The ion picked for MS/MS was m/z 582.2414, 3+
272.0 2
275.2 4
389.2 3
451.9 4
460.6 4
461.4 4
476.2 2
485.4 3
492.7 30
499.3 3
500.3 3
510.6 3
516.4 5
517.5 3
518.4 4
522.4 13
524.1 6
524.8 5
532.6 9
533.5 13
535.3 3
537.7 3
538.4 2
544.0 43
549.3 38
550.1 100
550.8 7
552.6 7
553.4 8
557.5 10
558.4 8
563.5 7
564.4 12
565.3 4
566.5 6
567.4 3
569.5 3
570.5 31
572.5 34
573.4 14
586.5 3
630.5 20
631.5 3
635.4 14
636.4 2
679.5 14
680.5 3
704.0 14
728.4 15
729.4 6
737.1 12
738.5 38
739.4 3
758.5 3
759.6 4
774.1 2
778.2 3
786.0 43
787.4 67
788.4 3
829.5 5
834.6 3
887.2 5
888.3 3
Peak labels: 389.2: y3 | 522.4: y9 2+ | 550.8: y10 2+ | 630.5: b14 2+ | 728.4: b16 2+ or y6-H2O | 786.0: b17 2+
Best match: DGDGDGAGGAPEEMPVDR
Est. probability: 90%
Could also be: n/a
Modified residues: none; Elemental formula: C68H105N21O31S; Calculated mass: 1743.7006 Da; Precursor error: +1.0 ppm; Intensity explained: 13%; Bonds covered: 5 of 17; From protein: Retinoic acid receptor RXR-beta (Rxrb, P28704); Species: Mus musculus; Observed mass: 1743.702 Da; Stretches of unproven order: D1-G8, A10-M14, V16-D17

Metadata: The sample originates from Mus musculus. Sample conditions: material: hippocampus; time: 9 months of age; extract: TiO2-enriched phosphopeptides. Proteolytic enzyme: trypsin. Acquisition: CID on LTQ Orbitrap Elite. Fragment tolerance: 0.5 m/z.